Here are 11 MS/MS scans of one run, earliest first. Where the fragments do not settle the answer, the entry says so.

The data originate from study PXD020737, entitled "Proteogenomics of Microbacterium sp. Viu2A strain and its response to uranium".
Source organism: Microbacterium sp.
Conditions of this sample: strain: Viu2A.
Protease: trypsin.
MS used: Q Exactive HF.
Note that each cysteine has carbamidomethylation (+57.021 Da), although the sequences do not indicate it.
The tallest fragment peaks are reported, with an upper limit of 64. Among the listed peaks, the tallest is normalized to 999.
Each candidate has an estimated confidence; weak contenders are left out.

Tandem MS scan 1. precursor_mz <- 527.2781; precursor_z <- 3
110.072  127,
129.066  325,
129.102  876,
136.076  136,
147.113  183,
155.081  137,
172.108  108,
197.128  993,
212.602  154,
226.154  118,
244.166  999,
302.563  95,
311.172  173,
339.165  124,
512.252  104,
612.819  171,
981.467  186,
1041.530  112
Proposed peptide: QAGVAISEADRTHPK
Confidence: 60%
Observed mass: 1578.812 Da
Labelled peaks: 110.072 imm H | 129.102 y1-H2O | 147.113 y1 | 172.108 a2 | 226.154 y2-H2O | 244.166 y2 | 311.172 y5-NH3++ | 339.165 b4-NH3 | 512.252 y9-NH3++ | 612.819 y11++

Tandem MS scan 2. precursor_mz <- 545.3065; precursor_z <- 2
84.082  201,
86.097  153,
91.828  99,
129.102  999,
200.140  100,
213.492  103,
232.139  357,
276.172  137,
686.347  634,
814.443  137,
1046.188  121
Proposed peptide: FKKPELDGR
Confidence: 90%
Cleavages seen: 3 of 8 | Observed mass: 1088.598 Da | Order not shown by the fragments: F1-K2, P4-D7, G8-R9
Labelled peaks: 84.082 imm K-NH3 | 86.097 imm L/I | 232.139 y2 | 276.172 b2 | 686.347 y6 | 814.443 y7

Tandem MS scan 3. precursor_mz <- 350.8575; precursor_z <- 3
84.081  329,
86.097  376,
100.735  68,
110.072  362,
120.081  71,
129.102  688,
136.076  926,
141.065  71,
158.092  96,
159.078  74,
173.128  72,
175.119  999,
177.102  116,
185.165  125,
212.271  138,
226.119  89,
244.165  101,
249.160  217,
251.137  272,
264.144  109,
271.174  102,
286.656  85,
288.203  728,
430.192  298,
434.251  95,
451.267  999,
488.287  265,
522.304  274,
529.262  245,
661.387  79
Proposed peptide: GEKDVAYLR
Confidence: 99%
Cleavages seen: 5 of 8 | Observed mass: 1049.551 Da | Order not shown by the fragments: G1-D4
Labelled peaks: 84.081 imm K-NH3 | 86.097 imm L/I | 136.076 imm Y | 158.092 y1-NH3 | 159.078 a2 | 175.119 y1 | 271.174 y2-NH3 | 288.203 y2 | 430.192 b4 | 451.267 y3 | 522.304 y4 | 529.262 b5

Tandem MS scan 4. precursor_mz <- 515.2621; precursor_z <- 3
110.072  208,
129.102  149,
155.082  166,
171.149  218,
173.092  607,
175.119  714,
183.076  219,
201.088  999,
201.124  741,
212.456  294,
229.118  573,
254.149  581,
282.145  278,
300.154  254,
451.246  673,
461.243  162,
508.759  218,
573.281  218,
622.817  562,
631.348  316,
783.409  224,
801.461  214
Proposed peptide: EAVVEDTPGVTRDR
Confidence: 90%
Cleavages seen: 6 of 13 | Observed mass: 1542.764 Da | Order not shown by the fragments: E1-A2, T7-D13
Labelled peaks: 155.082 int(PG) | 173.092 a2 | 175.119 y1 | 183.076 b2-H2O | 201.088 b2 | 201.124 int(VT) | 229.118 int(VE) | 254.149 int(PGV) | 282.145 b3-H2O | 300.154 b3 | 451.246 y8++ | 508.759 y9++ | 573.281 y10++ | 622.817 y11++ | 783.409 y7-NH3

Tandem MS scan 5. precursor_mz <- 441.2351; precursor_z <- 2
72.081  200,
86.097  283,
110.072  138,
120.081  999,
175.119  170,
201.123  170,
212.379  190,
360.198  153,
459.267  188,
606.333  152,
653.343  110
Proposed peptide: AGFFVQGR
Confidence: 99%
Cleavages seen: 4 of 7 | Observed mass: 880.456 Da | Order not shown by the fragments: A1-F3, Q6-G7
Labelled peaks: 72.081 imm V | 120.081 imm F | 175.119 y1 | 360.198 y3 | 459.267 y4 | 606.333 y5

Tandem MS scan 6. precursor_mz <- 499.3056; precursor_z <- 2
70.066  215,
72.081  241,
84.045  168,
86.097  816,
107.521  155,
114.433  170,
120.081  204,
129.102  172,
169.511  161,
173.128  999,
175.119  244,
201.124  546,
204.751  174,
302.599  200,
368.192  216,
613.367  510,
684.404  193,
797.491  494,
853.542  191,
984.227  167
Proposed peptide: SLLAPEVLR
Confidence: 99%
Cleavages seen: 4 of 8 | Observed mass: 996.597 Da | Order not shown by the fragments: S1-L2, P5-L8
Labelled peaks: 70.066 imm P | 72.081 imm V | 84.045 imm E-H2O | 86.097 imm L/I | 173.128 a2 | 175.119 y1 | 201.124 b2 | 613.367 y5 | 684.404 y6 | 797.491 y7

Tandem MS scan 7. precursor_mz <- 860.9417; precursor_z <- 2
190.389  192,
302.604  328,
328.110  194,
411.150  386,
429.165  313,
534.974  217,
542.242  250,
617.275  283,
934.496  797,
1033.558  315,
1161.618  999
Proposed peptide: (ac)-TDSTLGAVSATAITNTR
Confidence: 90%
Cleavages seen: 4 of 16 | Observed mass: 1719.869 Da | Order not shown by the fragments: T1-L5, S9-R17
Labelled peaks: 328.110 b3-H2O | 429.165 b4-H2O | 542.242 b5-H2O | 617.275 b6 | 934.496 y9 | 1033.558 y10 | 1161.618 y12

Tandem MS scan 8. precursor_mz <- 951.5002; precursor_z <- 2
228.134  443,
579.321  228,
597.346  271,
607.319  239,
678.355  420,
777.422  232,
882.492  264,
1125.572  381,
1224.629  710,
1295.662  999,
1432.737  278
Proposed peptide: GAVIEHAVNEGLDKFFR
Confidence: 90%
Cleavages seen: 7 of 16 | Observed mass: 1900.986 Da | Order not shown by the fragments: G1-V3, I4-E5, N9-E10, G11-D13, K14-R17
Labelled peaks: 228.134 b3 | 579.321 a6 | 597.346 y4 | 607.319 b6 | 678.355 b7 | 777.422 b8 | 882.492 y7 | 1125.572 y9 | 1224.629 y10 | 1295.662 y11 | 1432.737 y12

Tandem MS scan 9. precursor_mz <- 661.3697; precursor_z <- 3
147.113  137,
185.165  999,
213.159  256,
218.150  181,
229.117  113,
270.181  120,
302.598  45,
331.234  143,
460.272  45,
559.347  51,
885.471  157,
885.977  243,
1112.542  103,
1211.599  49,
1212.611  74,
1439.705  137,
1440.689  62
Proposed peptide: IVGAAAEEGRDLAAVVELAK
Confidence: 90%
Cleavages seen: 7 of 19 | Observed mass: 1981.087 Da | Order not shown by the fragments: I1-V2, A4-V15
Labelled peaks: 147.113 y1 | 185.165 a2 | 213.159 b2 | 218.150 y2 | 229.117 int(DL) | 270.181 b3 | 331.234 y3 | 460.272 y4 | 559.347 y5 | 885.471 y18++ | 885.977 y18++ 13C

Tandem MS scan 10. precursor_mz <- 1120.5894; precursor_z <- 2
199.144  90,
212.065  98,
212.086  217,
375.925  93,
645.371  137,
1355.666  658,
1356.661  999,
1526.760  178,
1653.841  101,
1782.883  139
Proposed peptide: VVIFGAGAGLPYFSTDTVAAQR
Confidence: 60%
Observed mass: 2239.164 Da
Labelled peaks: 199.144 b2 | 645.371 y6 | 1355.666 y12 | 1356.661 y12 13C | 1653.841 y16

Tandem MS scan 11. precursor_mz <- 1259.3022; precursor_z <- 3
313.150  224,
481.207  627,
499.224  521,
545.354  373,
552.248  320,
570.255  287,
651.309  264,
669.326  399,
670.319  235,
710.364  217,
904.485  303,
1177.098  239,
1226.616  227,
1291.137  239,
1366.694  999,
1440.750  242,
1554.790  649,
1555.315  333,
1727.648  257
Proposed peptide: AGGPTDAVIDSLVEVFEPGDIIVDGGNAYFPDTIRR
Confidence: 60%
Observed mass: 3774.885 Da
Labelled peaks: 313.150 int(GGPT) | 481.207 b6-H2O | 499.224 b6 | 545.354 y4 | 552.248 b7-H2O | 570.255 b7 | 651.309 b8-H2O | 669.326 b8 | 1366.694 y12